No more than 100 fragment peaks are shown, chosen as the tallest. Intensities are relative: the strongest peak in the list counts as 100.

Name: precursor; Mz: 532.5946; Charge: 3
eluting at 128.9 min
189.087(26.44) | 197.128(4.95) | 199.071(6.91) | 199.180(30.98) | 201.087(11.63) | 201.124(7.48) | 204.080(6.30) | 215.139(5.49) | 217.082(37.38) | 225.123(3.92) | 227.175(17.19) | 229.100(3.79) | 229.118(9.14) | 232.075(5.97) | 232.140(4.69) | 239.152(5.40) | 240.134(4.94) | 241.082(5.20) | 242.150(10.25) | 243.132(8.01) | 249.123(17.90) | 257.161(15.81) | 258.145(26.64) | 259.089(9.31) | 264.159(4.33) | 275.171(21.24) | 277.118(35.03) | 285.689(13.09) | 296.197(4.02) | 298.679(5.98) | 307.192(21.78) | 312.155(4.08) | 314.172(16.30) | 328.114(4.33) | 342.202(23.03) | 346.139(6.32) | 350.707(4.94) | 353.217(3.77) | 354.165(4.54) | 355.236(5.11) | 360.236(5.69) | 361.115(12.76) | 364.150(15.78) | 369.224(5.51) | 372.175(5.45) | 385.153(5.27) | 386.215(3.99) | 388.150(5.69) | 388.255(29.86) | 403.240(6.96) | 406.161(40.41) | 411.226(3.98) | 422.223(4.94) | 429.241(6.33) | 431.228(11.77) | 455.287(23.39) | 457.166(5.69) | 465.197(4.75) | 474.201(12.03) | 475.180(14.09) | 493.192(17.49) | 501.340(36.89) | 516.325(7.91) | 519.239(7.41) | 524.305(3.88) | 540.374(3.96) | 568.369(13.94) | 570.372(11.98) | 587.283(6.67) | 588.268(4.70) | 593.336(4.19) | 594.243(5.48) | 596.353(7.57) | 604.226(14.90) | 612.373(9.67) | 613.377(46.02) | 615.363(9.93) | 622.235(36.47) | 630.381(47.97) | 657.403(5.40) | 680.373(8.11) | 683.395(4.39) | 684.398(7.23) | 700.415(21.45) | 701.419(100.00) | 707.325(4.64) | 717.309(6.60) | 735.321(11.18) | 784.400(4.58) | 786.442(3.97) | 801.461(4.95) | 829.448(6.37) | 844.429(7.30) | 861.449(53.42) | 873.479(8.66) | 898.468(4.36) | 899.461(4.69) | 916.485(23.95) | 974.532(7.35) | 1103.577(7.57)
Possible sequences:
#1 SQ[+0.9840]FEELC[+57.0215]AELLQK, 99%
Modified residues: deamidation on Q2 and carbamidomethylation on C7; Formula: C69H110N16O25S; Calculated monoisotopic mass: 1594.7549 Da; Intensity explained: 66%; Protein: Heat shock protein 105 kDa (HSPH1, Q92598); Protein's organism: Homo sapiens
Ions assigned: 189.087 [a2], 199.071 [b2-H2O], 199.180 [LL-CO internal], 201.087 [AE internal], 204.080 [C[+57.0215]A-CO internal], 215.139 [EL-CO internal], 217.082 [b2], 225.123 [EL-H2O internal], 227.175 [LL internal], 232.075 [C[+57.0215]A internal], 242.150 [LQ internal], 243.132 [EL internal], 249.123 [Q[+0.9840]F-CO internal], 257.161 [y2-H2O], 258.145 [y2-NH3], 275.171 [y2], 277.118 [Q[+0.9840]F internal], 314.172 [AEL internal], 346.139 [b3-H2O], 354.165 [EEL-H2O internal], 355.236 [LLQ internal], 361.115 [C[+57.0215]AE internal], 364.150 [b3], 372.175 [EEL internal], 388.150 [Q[+0.9840]FE-H2O internal], 388.255 [y3], 406.161 [Q[+0.9840]FE internal], 422.223 [y7-H2O++], 431.228 [y7++], 465.197 [a4], 474.201 [ELC[+57.0215]A internal], 475.180 [b4-H2O], 493.192 [b4], 501.340 [y4], 594.243 [a5], 604.226 [b5-H2O], 612.373 [y5-H2O], 622.235 [b5], 630.381 [y5], 684.398 [y6-NH3], 701.419 [y6], 707.325 [a6], 717.309 [b6-H2O], 735.321 [b6], 844.429 [y7-NH3], 861.449 [y7], 974.532 [y8], 1103.577 [y9]

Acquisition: Sampled organism(s): Homo sapiens. Sample details: run type: fraction series; material: cell lysate tryptic digest; method: 2D SCX-RP UHPLC-MS/MS, long gradients; fraction: SCX 20 mM salt step. Peptides were generated by digestion with trypsin. Fragmentation was done with HCD.